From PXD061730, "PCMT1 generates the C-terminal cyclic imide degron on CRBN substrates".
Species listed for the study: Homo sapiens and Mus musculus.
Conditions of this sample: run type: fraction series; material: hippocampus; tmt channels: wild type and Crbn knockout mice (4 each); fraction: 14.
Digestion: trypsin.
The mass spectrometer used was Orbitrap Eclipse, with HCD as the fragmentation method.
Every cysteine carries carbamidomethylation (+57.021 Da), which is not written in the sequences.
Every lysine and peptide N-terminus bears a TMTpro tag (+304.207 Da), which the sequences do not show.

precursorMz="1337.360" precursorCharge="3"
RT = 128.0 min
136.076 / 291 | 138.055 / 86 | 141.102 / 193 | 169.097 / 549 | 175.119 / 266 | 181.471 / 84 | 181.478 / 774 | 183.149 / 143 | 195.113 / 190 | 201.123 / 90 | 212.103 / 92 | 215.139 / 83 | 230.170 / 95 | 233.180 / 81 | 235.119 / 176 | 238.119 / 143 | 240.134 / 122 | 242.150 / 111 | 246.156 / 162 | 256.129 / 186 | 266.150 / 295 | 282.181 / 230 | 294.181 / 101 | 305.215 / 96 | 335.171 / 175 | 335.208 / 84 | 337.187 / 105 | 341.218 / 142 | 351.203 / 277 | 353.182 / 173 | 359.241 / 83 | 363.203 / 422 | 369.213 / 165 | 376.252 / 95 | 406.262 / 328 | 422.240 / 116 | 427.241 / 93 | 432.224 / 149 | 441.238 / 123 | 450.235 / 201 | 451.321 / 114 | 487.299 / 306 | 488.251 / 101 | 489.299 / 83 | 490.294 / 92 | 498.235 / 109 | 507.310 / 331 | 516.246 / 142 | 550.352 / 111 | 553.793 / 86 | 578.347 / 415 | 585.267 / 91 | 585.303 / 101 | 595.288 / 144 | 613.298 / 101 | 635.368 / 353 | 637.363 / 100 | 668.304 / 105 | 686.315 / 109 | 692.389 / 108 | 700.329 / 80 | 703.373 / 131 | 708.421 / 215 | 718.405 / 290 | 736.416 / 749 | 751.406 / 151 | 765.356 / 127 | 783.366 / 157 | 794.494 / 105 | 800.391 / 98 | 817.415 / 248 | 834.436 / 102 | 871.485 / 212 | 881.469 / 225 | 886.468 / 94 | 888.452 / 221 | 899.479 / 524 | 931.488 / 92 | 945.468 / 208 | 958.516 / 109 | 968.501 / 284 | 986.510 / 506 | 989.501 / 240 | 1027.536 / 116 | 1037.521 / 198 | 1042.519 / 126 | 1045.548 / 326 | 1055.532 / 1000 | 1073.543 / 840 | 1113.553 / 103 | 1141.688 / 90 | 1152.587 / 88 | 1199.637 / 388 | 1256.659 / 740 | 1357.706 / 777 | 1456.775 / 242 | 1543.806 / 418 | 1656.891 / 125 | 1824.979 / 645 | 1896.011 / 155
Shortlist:
1. TTAGTYSSPPPASYSTLQAPALSVTGPITANSEQIAR [firm]
Monoisotopic mass: 4009.0605 Da | Cleavages seen: 24 of 36 | Source protein: TOM1-like protein 2 (Tom1l2, Q5SRX1) | Organism: Mus musculus | Residues the ladder does not order: P9-Q18, P20-A21, P27-I28, S32-E33
Ions assigned: y1+ = 175.119; y2+ = 246.156; y3+ = 359.241; y4+ = 487.299; y6+ = 703.373; y7+ = 817.415; y8+ = 888.452; y9+ = 989.501; y11+ = 1199.637; y12+ = 1256.659; y13+ = 1357.706; y14+ = 1456.775; y15+ = 1543.806; y16+ = 1656.891; y18+ = 1824.979; y19+ = 1896.011; b1+ = 406.262; b2+ = 507.310; b3+ = 578.347; b4+ = 635.368; b5+ = 736.416; b6+ = 899.479; b7+ = 986.510; b8+ = 1073.543; y7-NH3+ = 800.391; b2-H2O+ = 489.299; b5-H2O+ = 718.405; b6-H2O+ = 881.469; b7-H2O+ = 968.501; b8-H2O+ = 1055.532; b9-H2O+ = 1152.587; a3+ = 550.352; a5+ = 708.421; a6+ = 871.485; a7+ = 958.516; a8+ = 1045.548; internal-PA-CO = 141.102; internal-PA = 169.097; internal-PP = 195.113; internal-LS = 201.123; internal-TL = 215.139; internal-PAS-H2O = 238.119; internal-APA = 240.134; internal-LQ = 242.150; internal-PAS = 256.129; internal-PPA = 266.150; internal-PAL = 282.181; internal-PPAS = 353.182; internal-PPPA = 363.203; internal-PALS = 369.213; internal-PPPAS = 450.235; internal-PPASY = 516.246; internal-PPPASY = 613.298; imm. Y = 136.076; intact tag = 305.215